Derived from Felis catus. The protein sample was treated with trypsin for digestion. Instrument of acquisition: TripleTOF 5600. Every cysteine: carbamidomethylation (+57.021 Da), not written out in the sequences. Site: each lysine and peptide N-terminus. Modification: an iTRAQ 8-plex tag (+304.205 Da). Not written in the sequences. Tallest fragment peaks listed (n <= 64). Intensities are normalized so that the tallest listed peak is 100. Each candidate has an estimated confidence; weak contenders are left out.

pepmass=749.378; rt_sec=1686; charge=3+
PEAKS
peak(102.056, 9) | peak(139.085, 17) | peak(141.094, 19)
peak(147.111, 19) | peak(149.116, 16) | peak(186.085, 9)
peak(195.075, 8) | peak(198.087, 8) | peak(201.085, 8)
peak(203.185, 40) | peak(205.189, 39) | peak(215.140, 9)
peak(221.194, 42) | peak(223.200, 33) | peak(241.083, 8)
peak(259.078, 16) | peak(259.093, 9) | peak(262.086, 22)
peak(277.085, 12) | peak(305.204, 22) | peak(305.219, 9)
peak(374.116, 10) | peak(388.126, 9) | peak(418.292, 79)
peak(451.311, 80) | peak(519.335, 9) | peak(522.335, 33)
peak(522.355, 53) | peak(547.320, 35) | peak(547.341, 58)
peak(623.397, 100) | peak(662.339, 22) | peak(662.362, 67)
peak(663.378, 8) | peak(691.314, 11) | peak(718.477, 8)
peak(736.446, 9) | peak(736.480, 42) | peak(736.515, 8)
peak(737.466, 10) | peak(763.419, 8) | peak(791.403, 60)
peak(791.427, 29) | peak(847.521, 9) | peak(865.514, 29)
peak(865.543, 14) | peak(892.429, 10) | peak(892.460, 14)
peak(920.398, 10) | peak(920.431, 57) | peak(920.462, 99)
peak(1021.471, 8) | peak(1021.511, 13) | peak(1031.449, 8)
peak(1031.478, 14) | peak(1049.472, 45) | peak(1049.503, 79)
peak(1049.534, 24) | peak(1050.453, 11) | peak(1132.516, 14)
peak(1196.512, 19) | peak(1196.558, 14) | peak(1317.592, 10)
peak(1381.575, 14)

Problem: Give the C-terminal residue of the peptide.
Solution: Lysine, written K.

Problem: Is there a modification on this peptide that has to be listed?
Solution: Yes. Reportable: oxidation on M7.

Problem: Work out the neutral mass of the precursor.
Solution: Computed: 2245.112 Da. Method: (m/z − 1.00728) × 3.

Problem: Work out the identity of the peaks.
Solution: 102.056: Imm-E; 186.085: NA internal; 201.085: AE internal; 241.083: EE-H2O internal; 259.093: EE internal; 262.086: M(+15.99)N internal; 277.085: EM(+15.99) internal; 374.116: EDE internal; 418.292: b1; 451.311: y1; 519.335: a2; 522.355: y2; 547.341: b2; 623.397: y3; 662.362: b3; 718.477: y4-H2O; 736.480: y4; 791.403: b4; 847.521: y5-H2O; 865.543: y5; 920.462: b5; 1031.478: b6-H2O; 1049.503: b6; 1132.516: b7-CH4SO; 1196.512: b7; 1381.575: b9

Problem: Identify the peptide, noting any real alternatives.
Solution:
  LEDEEEM(+15.99)NAELTAK [firm]

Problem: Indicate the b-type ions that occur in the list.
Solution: b1, b2, b3, b4, b5, b6, b7 and b9.